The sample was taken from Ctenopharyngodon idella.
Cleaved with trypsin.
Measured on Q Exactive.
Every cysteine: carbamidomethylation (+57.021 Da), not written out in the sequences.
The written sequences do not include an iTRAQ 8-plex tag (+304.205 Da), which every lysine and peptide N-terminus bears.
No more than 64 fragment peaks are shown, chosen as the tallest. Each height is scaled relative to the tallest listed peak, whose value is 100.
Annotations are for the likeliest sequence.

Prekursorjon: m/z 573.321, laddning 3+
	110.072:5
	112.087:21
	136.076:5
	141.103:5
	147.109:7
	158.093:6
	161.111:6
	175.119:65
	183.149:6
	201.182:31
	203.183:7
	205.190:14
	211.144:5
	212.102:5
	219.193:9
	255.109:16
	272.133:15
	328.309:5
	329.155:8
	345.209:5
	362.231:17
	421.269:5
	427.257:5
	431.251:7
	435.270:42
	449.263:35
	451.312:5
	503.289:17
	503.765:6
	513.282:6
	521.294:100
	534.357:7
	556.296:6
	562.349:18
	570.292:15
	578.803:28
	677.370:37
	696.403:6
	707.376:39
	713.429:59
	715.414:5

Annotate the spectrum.
175.119 y1, 503.289 y4, 713.429 y6, 435.270 y7^2, 521.294 y9^2, 578.803 y10^2, 362.231 b1, 449.263 b2, 562.349 b3, 677.370 b4, 715.414 b11^2, 158.093 y1-17, 272.133 y2-17, 696.403 y6-17, 570.292 y10-17^2, 431.251 b2-18, 421.269 a2, 534.357 a3, 183.149 PL-28 internal, 211.144 PL internal, 329.155 GDR internal, 112.087 imm R-17

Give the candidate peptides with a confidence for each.
GSIN(deam)GDRPLTINR
How sure: secure
Alternative assignments: nothing close

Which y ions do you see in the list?
y1, y4, y6, y7, y9 and y10.

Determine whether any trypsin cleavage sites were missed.
No missed sites.

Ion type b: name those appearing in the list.
b1, b2, b3, b4 and b11.